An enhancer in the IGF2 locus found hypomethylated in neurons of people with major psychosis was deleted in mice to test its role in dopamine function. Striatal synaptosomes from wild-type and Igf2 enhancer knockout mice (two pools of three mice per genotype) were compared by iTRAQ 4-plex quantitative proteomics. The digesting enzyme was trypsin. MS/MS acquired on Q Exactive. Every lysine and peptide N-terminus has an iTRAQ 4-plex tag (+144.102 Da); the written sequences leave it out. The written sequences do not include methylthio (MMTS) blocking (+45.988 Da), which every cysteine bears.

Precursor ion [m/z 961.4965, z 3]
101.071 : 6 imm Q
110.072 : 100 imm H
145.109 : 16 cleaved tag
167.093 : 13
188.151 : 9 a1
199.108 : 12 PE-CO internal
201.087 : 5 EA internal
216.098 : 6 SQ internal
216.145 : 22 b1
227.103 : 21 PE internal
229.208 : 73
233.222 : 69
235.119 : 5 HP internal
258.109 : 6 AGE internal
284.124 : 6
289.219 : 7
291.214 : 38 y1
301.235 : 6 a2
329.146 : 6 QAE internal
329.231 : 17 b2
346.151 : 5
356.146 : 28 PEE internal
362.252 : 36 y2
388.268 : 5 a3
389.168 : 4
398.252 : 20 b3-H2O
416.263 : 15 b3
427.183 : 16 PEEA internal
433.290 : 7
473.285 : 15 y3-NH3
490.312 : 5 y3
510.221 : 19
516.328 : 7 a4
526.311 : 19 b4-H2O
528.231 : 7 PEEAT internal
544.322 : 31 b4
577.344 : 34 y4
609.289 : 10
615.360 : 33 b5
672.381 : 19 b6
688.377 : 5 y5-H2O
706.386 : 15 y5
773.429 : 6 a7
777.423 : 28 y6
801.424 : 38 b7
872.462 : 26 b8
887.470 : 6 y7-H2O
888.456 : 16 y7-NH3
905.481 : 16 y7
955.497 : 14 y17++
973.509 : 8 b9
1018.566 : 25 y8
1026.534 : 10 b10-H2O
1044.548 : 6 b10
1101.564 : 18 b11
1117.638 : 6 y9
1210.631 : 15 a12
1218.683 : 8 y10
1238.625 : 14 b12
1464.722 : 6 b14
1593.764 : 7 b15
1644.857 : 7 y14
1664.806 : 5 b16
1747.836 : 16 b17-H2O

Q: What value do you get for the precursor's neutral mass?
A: Subtract 1.00728 from the m/z and multiply the result by 3: 2881.468 Da.

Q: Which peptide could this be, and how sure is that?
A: ALSQAGEATAGHPEEATVIQAESQAK, 0.99

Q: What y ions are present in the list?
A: y1, y2, y3, y4, y5, y6, y7, y8, y9, y10, y14 and y17.

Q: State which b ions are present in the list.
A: b1, b2, b3, b4, b5, b6, b7, b8, b9, b10, b11, b12, b14, b15 and b16.